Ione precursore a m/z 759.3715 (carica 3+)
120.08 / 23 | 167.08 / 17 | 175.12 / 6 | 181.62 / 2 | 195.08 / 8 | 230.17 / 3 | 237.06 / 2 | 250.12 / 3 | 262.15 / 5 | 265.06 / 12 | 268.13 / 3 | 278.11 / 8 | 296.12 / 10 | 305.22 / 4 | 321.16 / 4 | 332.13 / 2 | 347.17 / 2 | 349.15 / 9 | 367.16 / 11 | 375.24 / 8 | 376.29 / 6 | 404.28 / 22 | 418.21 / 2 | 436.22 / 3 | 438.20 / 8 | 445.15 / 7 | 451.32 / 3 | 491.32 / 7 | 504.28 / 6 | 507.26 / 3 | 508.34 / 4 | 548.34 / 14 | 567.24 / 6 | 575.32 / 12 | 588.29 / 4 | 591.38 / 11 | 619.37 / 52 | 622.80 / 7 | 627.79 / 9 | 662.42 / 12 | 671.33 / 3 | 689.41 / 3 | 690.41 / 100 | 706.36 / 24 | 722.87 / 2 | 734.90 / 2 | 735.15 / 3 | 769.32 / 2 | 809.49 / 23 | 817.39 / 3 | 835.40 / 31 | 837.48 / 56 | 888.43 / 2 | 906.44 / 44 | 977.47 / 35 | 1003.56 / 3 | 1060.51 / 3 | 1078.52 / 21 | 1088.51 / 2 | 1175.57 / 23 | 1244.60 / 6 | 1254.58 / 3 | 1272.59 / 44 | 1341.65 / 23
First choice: [+304.2071]-VSGAAFPS[+79.9663]PTAAEMAEISR
Conf.: high
Close rivals: -
Molecular formula: C89[13C]7H156N23[15N]2O34PS | Monoisotopic mass: 2275.0880 Da | Intensity explained: 77% | Backbone bonds with an ion: 17 of 18 | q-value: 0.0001 | Source protein: Mitochondrial fission factor (Mff, A0A1S6GWG0) | Residues: 14-32 | Organism: Mus musculus | Precursor neutral mass: 2275.093 Da
Fragment matches: 175.12 -> y1 +R; 262.15 -> y2 +S; 375.24 -> y3 +I; 504.28 -> y4 +E; 575.32 -> y5 +A; 706.36 -> y6 +M; 835.40 -> y7 +E; 906.44 -> y8 +A; 977.47 -> y9 +A; 1078.52 -> y10 +T; 1175.57 -> y11 +P; 588.29 -> y11^2+; 404.28 -> b1 +[+304.2071]-V; 491.32 -> b2 +S; 548.34 -> b3 +G; 619.37 -> b4 +A; 690.41 -> b5 +A; 837.48 -> b6 +F; 817.39 -> y7-H2O; 888.43 -> y8-H2O; 1060.51 -> y10-H2O; 1244.60 -> y12-H3PO4; 622.80 -> y12-H3PO4^2+; 1341.65 -> y13-H3PO4; 671.33 -> y13-H3PO4^2+; 1003.56 -> b8-H3PO4; 376.29 -> a1; 591.38 -> a4; 662.42 -> a5; 809.49 -> a6; 237.06 -> int PS[+79.9663]-CO; 265.06 -> int PS[+79.9663]; 332.13 -> int AEM; 347.17 -> int GAAF; 120.08 -> F immonium; 305.22 -> intact tag

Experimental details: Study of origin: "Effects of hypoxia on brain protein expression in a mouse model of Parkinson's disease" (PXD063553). Organism: Mus musculus. Experimental condition: strain: C57BL/6J; material: substantia nigra; extract: phosphopeptide enrichment (Fe-NTA); method: TMTpro multiplex, Orbitrap LC-MS/MS; mixed conditions: alpha-synuclein monomer or preformed fibril injection, normoxia (21% oxygen) or hypoxia (11% oxygen). Protein digestion was performed with trypsin. Fragmentation = HCD.